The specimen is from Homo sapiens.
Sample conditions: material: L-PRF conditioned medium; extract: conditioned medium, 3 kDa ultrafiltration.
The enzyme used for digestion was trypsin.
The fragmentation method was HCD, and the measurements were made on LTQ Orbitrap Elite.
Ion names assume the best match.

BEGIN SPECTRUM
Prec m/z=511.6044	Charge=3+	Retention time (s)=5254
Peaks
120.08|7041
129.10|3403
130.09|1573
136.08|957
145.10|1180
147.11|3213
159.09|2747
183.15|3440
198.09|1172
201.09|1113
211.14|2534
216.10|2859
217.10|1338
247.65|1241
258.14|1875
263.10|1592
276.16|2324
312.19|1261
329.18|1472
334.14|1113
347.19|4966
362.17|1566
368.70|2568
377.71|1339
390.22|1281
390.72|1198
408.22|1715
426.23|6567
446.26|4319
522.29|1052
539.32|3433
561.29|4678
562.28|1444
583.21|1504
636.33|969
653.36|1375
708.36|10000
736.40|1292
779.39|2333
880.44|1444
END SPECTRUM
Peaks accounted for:
y1+: 147.11
y2+: 276.16
y3+: 347.19
y4+: 446.26
y5+: 561.29
y6+: 708.36
y7+: 779.39
y8+: 880.44
b2+: 211.14
b3+: 312.19
b4+: 426.23
b5+: 539.32
b6+: 653.36
y1-H2O+: 129.10
y1-NH3+: 130.09
y2-H2O+: 258.14
y3-H2O+: 329.18
b4-H2O+: 408.22
b5-NH3+: 522.29
b6-NH3+: 636.33
b7-H2O+: 736.40
a2+: 183.15
TN-H2O internal: 198.09
AE internal: 201.09
TN internal: 216.10
FD internal: 263.10
AFD internal: 334.14
FDV internal: 362.17
F immonium: 120.08
Best hit: PLTNLNTAFDVAEK - very high, 99%
Elemental formula: C68H109N17O23 | Intensity explained: 83% | Backbone bonds with an ion: 12 of 13 | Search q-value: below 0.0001 | Protein: Alpha-actinin-1 (ACTN1, P12814) | Protein positions: 201-214 | Species: Homo sapiens | Precursor neutral mass: 1531.791 Da | Cleavage: one end was not made by the enzyme | Order taken from the database: P1-L2